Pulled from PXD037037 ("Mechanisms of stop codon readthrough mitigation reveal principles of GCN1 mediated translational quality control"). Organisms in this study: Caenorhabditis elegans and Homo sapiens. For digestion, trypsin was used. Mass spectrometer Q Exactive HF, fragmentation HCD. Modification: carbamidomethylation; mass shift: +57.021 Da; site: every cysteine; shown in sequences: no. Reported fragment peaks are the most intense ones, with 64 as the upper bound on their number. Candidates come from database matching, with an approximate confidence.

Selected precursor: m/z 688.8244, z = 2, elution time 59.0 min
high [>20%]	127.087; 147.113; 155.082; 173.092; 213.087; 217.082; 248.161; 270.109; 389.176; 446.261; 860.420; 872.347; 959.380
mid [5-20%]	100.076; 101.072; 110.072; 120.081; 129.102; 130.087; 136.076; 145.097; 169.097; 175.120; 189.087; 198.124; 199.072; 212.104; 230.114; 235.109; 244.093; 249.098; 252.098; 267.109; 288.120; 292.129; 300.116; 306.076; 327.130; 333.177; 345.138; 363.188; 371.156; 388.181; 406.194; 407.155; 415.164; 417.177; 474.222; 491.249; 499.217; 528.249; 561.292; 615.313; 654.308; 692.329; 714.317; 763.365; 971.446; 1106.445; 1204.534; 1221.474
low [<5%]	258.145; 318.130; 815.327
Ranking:
1. ATDTQPAMDLGEK, 99%
Chemical formula: C56H93N15O23S
Calculated mass: 1375.6289 Da
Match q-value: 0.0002
Source protein: Probable arginine kinase ZC434.8 (ZC434.8, Q27535)
Protein's organism: Caenorhabditis elegans
Fragment assignments:
147.113	y1
333.177	y3
446.261	y4
561.292	y5
692.329	y6
763.365	y7
860.420	y8
173.092	b2
288.120	b3
129.102	y1-H2O
130.087	y1-NH3
258.145	y2-H2O
971.446	y9-NH3
155.082	b2-H2O
270.109	b3-H2O
371.156	b4-H2O
499.217	b5-H2O
145.097	a2
169.097	internal PA
189.087	internal TD-CO
199.072	internal TD-H2O
212.104	internal TQ-H2O
217.082	internal TD
230.114	internal TQ
318.130	internal TDT
327.130	internal DTQ-H2O
345.138	internal DTQ
415.164	internal PAMD
528.249	internal PAMDL
101.072	Imm-Q